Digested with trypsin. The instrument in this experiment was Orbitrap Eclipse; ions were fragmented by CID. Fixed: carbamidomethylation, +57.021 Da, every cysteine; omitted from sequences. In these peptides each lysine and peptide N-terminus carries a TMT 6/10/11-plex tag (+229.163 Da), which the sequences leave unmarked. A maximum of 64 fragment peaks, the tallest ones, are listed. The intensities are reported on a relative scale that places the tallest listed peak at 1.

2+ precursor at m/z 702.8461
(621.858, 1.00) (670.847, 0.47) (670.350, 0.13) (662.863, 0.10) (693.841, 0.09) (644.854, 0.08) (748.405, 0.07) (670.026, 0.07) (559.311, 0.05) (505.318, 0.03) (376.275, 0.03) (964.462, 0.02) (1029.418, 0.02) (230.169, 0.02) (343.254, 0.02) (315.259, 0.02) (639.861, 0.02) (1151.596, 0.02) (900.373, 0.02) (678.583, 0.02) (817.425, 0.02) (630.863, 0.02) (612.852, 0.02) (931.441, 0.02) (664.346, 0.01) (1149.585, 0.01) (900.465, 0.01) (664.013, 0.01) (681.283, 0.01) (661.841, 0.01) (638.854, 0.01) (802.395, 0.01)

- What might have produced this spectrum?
  IM[+15.9949]S[+79.9663]GGEEK, probability 0.99

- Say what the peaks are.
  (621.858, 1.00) [?] (670.847, 0.47) [prec-CH4SO(2+)] (670.350, 0.13) [?] (662.863, 0.10) [?] (693.841, 0.09) [prec-H2O(2+)] (644.854, 0.08) [?] (748.405, 0.07) [y5] (670.026, 0.07) [?] (559.311, 0.05) [b3-H3PO4] (505.318, 0.03) [y2] (376.275, 0.03) [y1] (964.462, 0.02) [y7-H3PO4] (1029.418, 0.02) [b7] (230.169, 0.02) [cleaved tag] (343.254, 0.02) [b1] (315.259, 0.02) [a1] (639.861, 0.02) [?] (1151.596, 0.02) [?] (900.373, 0.02) [b6] (678.583, 0.02) [?] (817.425, 0.02) [y6-H3PO4] (630.863, 0.02) [?] (612.852, 0.02) [?] (931.441, 0.02) [b7-H3PO4] (664.346, 0.01) [?] (1149.585, 0.01) [?] (900.465, 0.01) [?] (664.013, 0.01) [?] (681.283, 0.01) [?] (661.841, 0.01) [?] (638.854, 0.01) [?] (802.395, 0.01) [b6-H3PO4]

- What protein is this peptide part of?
  GTPase-activating protein, putative (PF3D7_1405100, Q8IM43), residues 53 to 60.

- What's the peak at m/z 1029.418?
  For m/z 1029.418, the assignment is b7: the first 7 residues (IMSGGEE), charge 1+.